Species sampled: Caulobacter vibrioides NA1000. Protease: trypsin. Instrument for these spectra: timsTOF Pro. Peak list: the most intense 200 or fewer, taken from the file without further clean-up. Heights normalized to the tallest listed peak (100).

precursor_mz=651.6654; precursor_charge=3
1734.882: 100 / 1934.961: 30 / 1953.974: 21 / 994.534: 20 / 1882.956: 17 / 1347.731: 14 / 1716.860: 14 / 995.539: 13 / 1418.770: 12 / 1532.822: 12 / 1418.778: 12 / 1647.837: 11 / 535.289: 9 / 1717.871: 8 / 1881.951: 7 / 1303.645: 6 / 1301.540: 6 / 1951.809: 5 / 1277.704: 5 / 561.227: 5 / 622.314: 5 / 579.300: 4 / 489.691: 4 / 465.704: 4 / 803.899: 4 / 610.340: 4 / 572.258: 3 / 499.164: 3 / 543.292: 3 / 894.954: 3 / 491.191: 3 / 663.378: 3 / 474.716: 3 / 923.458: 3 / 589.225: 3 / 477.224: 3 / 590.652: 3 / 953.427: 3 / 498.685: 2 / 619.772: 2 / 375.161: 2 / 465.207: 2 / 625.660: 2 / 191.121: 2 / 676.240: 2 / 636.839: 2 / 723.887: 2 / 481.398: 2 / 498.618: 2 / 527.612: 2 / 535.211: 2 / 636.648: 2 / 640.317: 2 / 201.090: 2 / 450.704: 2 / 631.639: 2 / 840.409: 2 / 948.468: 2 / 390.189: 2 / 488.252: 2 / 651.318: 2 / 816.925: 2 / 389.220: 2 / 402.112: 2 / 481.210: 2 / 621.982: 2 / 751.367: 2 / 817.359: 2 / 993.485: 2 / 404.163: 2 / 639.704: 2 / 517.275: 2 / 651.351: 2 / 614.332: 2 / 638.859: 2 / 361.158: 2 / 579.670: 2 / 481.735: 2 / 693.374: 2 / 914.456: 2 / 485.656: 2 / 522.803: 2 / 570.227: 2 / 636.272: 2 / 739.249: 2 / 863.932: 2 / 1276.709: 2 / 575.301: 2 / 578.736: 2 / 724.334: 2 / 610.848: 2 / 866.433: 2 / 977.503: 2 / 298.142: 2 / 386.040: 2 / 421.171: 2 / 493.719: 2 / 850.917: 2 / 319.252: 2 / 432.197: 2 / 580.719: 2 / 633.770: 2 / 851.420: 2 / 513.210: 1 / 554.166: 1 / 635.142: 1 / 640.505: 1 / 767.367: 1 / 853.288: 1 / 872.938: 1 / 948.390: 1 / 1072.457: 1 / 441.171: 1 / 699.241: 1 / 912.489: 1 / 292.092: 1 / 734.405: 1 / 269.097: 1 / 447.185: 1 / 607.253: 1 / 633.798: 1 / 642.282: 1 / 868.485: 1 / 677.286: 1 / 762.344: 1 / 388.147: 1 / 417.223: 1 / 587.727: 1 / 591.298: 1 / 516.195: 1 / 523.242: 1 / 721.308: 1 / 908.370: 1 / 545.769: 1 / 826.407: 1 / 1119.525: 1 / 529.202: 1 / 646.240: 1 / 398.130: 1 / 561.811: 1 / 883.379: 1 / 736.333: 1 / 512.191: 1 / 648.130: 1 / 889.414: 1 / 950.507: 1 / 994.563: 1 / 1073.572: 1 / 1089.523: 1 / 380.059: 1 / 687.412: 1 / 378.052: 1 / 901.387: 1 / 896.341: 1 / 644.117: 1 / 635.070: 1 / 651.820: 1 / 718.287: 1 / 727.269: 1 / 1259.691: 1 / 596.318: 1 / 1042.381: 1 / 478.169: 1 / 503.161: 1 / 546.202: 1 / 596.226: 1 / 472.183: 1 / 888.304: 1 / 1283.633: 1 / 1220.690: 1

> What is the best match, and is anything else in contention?
AFSDNAAGPKPYAKPYAGK, firm

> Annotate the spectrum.
1734.882: y17
994.534: y9
1347.731: y13
1716.860: y17-H2O
995.539: y9 M+1
1532.822: y15
1418.778: y14
1647.837: y16
535.289: y5
1717.871: y17-H2O M+1
1881.951: y18
610.340: y11++
894.954: b18-H2O++
663.378: y6
589.225: b6-NH3
191.121: a2
535.211: b5
389.220: internal-KPY
638.859: y12++
1276.709: y12
866.433: b17-H2O++
977.503: y9-NH3
421.171: b4
734.405: y7
677.286: b7
388.147: internal-SDNA
561.811: y10++
1259.691: y12-NH3

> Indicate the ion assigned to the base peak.
At m/z 1734.882 the ion is y17, which denotes the last 17 residues (SDNAAGPKPYAKPYAGK), charge 1+.

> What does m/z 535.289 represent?
m/z 535.289 is identified as y5, representing the last 5 residues (PYAGK), charge 1+.

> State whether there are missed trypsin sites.
None.

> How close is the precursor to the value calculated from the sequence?
The error is -2.5 ppm, given a calculated m/z of 651.6670.